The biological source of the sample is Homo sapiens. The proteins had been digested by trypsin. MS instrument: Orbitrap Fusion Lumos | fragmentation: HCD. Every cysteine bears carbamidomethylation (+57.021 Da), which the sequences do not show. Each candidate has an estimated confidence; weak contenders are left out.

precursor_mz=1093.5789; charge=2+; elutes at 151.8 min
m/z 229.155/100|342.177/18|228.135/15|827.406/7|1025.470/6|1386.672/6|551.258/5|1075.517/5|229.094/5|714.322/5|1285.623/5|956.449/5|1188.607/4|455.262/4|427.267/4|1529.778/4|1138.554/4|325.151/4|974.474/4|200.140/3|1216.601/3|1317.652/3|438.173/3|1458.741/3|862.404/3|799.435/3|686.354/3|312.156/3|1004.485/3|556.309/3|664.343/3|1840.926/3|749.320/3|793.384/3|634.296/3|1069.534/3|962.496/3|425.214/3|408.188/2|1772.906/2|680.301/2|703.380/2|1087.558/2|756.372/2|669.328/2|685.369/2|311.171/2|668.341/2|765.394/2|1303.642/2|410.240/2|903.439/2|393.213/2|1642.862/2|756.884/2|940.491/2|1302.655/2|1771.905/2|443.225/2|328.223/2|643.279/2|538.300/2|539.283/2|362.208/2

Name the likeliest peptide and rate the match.
LNNLTFLYLDHNALESVPL [very high]

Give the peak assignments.
y2 229.155
b3 342.177
b2 228.135
internal NN 229.094
b4 455.262
a4 427.267
b13 1529.778
b3-NH3 325.151
a2 200.140
internal DHNA 438.173
b12 1458.741
b7-NH3 799.435
b6-NH3 686.354
b5 556.309
b11-NH3^2 664.343
b16-H2O 1840.926
b8-NH3 962.496
b15 iso1 1772.906
b6 703.380
b6-H2O 685.369
b13^2 765.394
b14 1642.862
b13-NH3^2 756.884
b15 1771.905
internal NNLT 443.225
y3 328.223
b5-H2O 538.300
b5-NH3 539.283
internal LTF 362.208

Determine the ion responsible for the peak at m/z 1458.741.
Peak at m/z 1458.741, assigned b12: the first 12 residues (LNNLTFLYLDHN), charge 1+.